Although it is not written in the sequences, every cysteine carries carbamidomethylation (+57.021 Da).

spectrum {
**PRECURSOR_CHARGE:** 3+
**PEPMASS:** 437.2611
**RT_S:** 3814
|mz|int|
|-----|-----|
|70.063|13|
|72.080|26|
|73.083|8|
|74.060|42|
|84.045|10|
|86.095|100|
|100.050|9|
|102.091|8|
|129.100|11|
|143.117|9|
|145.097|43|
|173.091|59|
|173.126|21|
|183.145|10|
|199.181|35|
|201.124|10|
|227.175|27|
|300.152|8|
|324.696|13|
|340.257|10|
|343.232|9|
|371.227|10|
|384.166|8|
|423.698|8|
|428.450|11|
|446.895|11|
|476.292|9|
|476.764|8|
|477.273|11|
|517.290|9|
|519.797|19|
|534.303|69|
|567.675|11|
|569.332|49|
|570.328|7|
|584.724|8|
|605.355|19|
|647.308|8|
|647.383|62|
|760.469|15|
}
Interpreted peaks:
mz,ion
74.060,y1 2+
145.097,y3 2+
517.290,y5
519.797,y10 2+
569.332,y11 2+
173.091,b2
129.100,y1-H2O
201.124,y2-NH3
300.152,internal DLA
371.227,internal AVSI
72.080,Imm-V
86.095,Imm-L/I
Plausible peptides:
  TAVSIALHDLAAK [probable, 90%]
Precursor mass error: +16.3 ppm; Explained intensity: 46%; Backbone bonds with an ion: 5 of 12; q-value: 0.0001; Observed mass: 1308.761 Da

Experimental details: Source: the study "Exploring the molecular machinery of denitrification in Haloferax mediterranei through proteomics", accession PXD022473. Source species: Haloferax mediterranei ATCC 33500. The sample: strain: R-4 (ATCC 33500); material: membrane fraction (detergent micelles); genotype: wild type; treatment: anaerobic with 50 mM nitrate (denitrifying); time: 6 days anaerobic incubation; medium: 20% salt water with 0.5% yeast extract; extract: Triton X-100 solubilised membrane proteins; method: reversed-phase peptide LC, positive ESI QTOF, Auto MS/MS. Cleaved with trypsin. Fragmentation | CID.